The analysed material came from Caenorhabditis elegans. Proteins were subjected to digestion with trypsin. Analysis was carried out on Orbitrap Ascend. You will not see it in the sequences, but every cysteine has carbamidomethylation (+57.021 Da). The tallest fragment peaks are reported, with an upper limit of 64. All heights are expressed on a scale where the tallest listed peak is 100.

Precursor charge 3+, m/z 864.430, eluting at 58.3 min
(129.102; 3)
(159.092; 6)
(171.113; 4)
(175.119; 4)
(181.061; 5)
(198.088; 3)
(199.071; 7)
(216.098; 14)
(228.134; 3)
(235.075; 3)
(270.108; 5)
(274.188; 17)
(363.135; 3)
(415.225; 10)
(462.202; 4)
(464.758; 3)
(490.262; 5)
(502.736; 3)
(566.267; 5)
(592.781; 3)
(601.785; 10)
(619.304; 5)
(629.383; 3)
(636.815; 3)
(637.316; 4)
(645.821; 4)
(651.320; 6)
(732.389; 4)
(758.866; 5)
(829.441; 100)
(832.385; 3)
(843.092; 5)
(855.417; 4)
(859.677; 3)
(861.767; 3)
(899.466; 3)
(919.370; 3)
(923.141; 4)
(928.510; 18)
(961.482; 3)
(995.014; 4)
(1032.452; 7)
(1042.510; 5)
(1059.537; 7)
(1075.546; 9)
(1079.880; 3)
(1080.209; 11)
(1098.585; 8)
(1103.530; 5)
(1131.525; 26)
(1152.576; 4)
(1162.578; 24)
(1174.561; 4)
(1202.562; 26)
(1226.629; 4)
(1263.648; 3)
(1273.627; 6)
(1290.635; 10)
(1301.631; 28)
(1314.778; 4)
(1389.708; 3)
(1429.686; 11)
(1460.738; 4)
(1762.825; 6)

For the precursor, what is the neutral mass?
Subtract 1.00728 from the m/z and multiply the result by 3: 2590.268 Da.

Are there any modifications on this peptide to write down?
Yes, it is modified: oxidation on M14.

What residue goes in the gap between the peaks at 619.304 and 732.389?
Delta = 113.085; match: leucine or isoleucine (L/I) (residue mass 113.084).

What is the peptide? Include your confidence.
  DTAWECRLVAVQSM[+15.9949]VPLETDVR (probable, 90%)

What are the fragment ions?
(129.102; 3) unassigned
(159.092; 6) immonium W
(171.113; 4) internal VA
(175.119; 4) y1
(181.061; 5) unassigned
(198.088; 3) internal QS-H2O
(199.071; 7) b2-H2O
(216.098; 14) internal QS
(228.134; 3) internal VQ
(235.075; 3) internal SM[+15.9949]
(270.108; 5) b3-H2O
(274.188; 17) y2
(363.135; 3) internal QSM[+15.9949]
(415.225; 10) y7²⁺
(462.202; 4) internal VQSM[+15.9949]
(464.758; 3) y8²⁺
(490.262; 5) y4
(502.736; 3) unassigned
(566.267; 5) b9²⁺
(592.781; 3) b10-H2O²⁺
(601.785; 10) b10²⁺
(619.304; 5) y5
(629.383; 3) unassigned
(636.815; 3) y11-H2O²⁺
(637.316; 4) y11-H2O²⁺ 13C
(645.821; 4) y11²⁺
(651.320; 6) b11²⁺
(732.389; 4) y6
(758.866; 5) b13²⁺
(829.441; 100) y7
(832.385; 3) b14²⁺
(843.092; 5) p-CH4SO³⁺
(855.417; 4) unassigned
(859.677; 3) unassigned
(861.767; 3) unassigned
(899.466; 3) unassigned
(919.370; 3) b7
(923.141; 4) unassigned
(928.510; 18) y8
(961.482; 3) unassigned
(995.014; 4) y17²⁺
(1032.452; 7) b8
(1042.510; 5) b18-H2O²⁺
(1059.537; 7) y18²⁺
(1075.546; 9) y9
(1079.880; 3) unassigned
(1080.209; 11) unassigned
(1098.585; 8) y10-CH4SO
(1103.530; 5) a9
(1131.525; 26) b9
(1152.576; 4) y19²⁺
(1162.578; 24) y10
(1174.561; 4) a10
(1202.562; 26) b10
(1226.629; 4) y11-CH4SO
(1263.648; 3) unassigned
(1273.627; 6) a11
(1290.635; 10) y11
(1301.631; 28) b11
(1314.778; 4) unassigned
(1389.708; 3) y12
(1429.686; 11) b12
(1460.738; 4) y13
(1762.825; 6) b15